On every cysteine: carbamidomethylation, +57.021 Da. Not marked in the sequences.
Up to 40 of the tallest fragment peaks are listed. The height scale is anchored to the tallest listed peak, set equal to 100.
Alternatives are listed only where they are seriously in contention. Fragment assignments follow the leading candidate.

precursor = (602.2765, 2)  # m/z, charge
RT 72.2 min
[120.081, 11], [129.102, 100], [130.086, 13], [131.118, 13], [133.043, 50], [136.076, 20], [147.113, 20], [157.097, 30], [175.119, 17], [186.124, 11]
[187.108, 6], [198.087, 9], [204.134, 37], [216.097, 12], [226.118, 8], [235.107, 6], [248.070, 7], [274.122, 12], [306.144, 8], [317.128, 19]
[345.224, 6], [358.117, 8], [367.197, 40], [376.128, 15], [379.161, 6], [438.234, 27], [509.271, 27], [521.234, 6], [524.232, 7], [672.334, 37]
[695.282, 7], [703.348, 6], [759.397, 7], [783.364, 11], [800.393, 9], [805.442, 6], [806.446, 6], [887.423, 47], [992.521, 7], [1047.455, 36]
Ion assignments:
147.113 → y1
204.134 → y2
367.197 → y3
438.234 → y4
509.271 → y5
672.334 → y6
800.393 → y7
887.423 → y8
1047.455 → y9
524.232 → y9 2+
157.097 → b1
317.128 → b2
695.282 → b5
130.086 → y1-NH3
186.124 → y2-H2O
187.108 → y2-NH3
783.364 → y7-NH3
129.102 → a1
198.087 → SQ-H2O internal
216.097 → SQ internal
235.107 → YA internal
248.070 → CS internal
306.144 → YAA internal
358.117 → CSQ-H2O internal
376.128 → CSQ internal
379.161 → SQY internal
133.043 → imm(C(cam))
136.076 → imm(Y)
Candidate: [+43.0058]-ICSQYAAYGK
Confidence: high
Modifications: carbamylation on the N-terminus; Formula: C52H78N14O17S; Calculated mass: 1202.5390 Da; Explained intensity: 86%; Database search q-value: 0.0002; Organism: Bos taurus; Precursor neutral mass: 1202.538 Da; Residues whose order the peaks leave open: none

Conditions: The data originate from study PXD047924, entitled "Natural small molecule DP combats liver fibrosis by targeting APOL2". The sample is from Homo sapiens. Peptides were produced with trypsin as the protease. Setup: Q Exactive, HCD.